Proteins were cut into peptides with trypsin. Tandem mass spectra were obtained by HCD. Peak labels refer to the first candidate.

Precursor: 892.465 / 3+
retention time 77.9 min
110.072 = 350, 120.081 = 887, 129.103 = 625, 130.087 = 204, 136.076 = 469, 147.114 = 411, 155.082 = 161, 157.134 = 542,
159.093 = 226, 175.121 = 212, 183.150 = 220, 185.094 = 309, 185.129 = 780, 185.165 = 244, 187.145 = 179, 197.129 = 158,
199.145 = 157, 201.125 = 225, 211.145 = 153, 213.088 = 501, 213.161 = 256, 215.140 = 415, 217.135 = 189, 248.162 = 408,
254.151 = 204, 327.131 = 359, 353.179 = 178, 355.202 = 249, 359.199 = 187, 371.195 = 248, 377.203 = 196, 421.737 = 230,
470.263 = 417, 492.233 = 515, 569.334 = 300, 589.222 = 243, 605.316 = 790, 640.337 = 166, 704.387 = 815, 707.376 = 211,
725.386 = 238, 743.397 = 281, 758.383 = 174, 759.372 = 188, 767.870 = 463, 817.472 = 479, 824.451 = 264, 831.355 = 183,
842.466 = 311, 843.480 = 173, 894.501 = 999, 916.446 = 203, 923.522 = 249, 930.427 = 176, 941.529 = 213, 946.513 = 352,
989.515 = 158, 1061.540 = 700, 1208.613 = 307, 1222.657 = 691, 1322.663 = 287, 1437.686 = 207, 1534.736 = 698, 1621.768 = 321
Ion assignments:
ion	m/z
imm F	120.081
y1-H2O	129.103
y1-NH3	130.087
y1	147.114
a2	157.134
int(PS)	185.094
b2	185.129
int(VL-CO)	185.165
int(VV)	199.145
int(LS)	201.125
int(PD)	213.088
int(VL)	213.161
y2	248.162
b3-H2O	254.151
int(PDN)	327.131
b4-H2O	355.202
int(PSSV)	371.195
y3	377.203
b5	470.263
y4	492.233
int(PSSVVV)	569.334
y5	605.316
y6	704.387
b8-H2O	725.386
b8	743.397
y13^2	767.870
y7	817.472
b9-H2O	824.451
b9	842.466
b10-H2O	923.522
b10	941.529
y8	946.513
y9	1061.540
y10	1208.613
y11	1322.663
y12	1437.686
y13	1534.736
y14	1621.768
Putative IDs:
1. IASTPSSVVVLSPDNFDEIVLDETK (prob. 0.45)
2. LASTPSSVVVLSPDNFDEIVLDETK (prob. 0.45)
Mass alone cannot separate the I and L versions.
Observed mass: 2674.373 Da